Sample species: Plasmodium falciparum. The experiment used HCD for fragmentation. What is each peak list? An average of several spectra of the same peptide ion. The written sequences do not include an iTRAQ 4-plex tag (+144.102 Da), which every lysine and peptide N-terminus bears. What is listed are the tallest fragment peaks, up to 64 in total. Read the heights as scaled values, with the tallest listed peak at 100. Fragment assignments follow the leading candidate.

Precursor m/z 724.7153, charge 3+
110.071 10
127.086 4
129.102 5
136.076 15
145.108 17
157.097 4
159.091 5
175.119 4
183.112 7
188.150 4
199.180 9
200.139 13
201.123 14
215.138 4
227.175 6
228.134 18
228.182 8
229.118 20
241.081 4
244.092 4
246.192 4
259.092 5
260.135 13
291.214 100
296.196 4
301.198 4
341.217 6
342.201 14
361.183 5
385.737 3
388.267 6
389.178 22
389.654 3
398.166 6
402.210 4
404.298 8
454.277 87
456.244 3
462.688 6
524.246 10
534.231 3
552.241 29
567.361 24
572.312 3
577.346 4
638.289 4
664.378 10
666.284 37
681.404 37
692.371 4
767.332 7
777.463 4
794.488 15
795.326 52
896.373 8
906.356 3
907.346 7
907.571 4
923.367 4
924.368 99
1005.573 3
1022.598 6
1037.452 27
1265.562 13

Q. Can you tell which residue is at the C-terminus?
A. Lysine, written K.

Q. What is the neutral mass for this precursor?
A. M = (m/z − 1.00728) × 3 = 2171.124 Da.

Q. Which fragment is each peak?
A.
mz,ion
291.214,y1 +K
454.277,y2 +Y
567.361,y3 +L
681.404,y4 +N
794.488,y5 +L
907.571,y6 +L
1022.598,y7 +D
260.135,b1 +D
389.178,b2 +E
552.241,b3 +Y
666.284,b4 +N
795.326,b5 +E
924.368,b6 +E
1037.452,b7 +I
1265.562,b9 +ID
664.378,y4-NH3
777.463,y5-NH3
1005.573,y7-NH3
534.231,b3-H2O
906.356,b6-H2O
907.346,b6-NH3
361.183,a2
524.246,a3
638.289,a4
767.332,a5
896.373,a6
199.180,II-CO internal
200.139,LN-CO internal
201.123,ID-CO internal
227.175,II internal
228.134,LN internal
229.118,ID internal
241.081,EE-H2O internal
244.092,NE internal
259.092,EE internal
341.217,LLN internal
342.201,IID internal
456.244,DLLN internal
136.076,immonium Y
145.108,cleaved tag

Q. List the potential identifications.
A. DEYNEEIIDLLNLYK
Reliability: 0.99

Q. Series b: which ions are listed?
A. b1, b2, b3, b4, b5, b6, b7 and b9.

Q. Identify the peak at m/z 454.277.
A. The peak at m/z 454.277 is y2: the last 2 residues (YK), charge 1+.

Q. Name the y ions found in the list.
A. y1, y2, y3, y4, y5, y6 and y7.